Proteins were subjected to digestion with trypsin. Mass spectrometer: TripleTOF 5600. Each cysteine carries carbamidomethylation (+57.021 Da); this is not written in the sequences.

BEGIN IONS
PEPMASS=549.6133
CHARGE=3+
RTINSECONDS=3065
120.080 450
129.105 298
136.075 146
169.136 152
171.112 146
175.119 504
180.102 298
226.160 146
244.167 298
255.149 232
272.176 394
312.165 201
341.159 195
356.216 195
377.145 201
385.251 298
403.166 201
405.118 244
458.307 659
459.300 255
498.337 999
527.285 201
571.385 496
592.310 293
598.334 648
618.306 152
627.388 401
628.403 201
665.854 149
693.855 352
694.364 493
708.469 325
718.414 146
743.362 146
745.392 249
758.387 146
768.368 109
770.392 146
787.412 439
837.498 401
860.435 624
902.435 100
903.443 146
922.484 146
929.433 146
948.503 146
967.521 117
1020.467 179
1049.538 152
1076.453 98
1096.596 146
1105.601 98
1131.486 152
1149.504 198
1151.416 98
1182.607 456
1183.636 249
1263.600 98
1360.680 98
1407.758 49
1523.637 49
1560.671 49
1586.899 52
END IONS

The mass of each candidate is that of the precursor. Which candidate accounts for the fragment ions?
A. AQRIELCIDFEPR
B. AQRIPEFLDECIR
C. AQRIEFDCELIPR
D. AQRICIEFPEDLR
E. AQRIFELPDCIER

Candidate C, AQRIEFDCELIPR.

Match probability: 0.99
Fragment ions: [(120.080, "Imm-F"), (175.119, "y1"), (255.149, "y2-NH3"), (272.176, "y2"), (385.251, "y3"), (403.166, "int. CEL"), (498.337, "y4"), (598.334, "b5"), (627.388, "y5"), (745.392, "b6"), (770.392, "y6-NH3"), (787.412, "y6"), (860.435, "b7"), (902.435, "y7"), (1020.467, "b8"), (1131.486, "b9-H2O"), (1149.504, "b9")]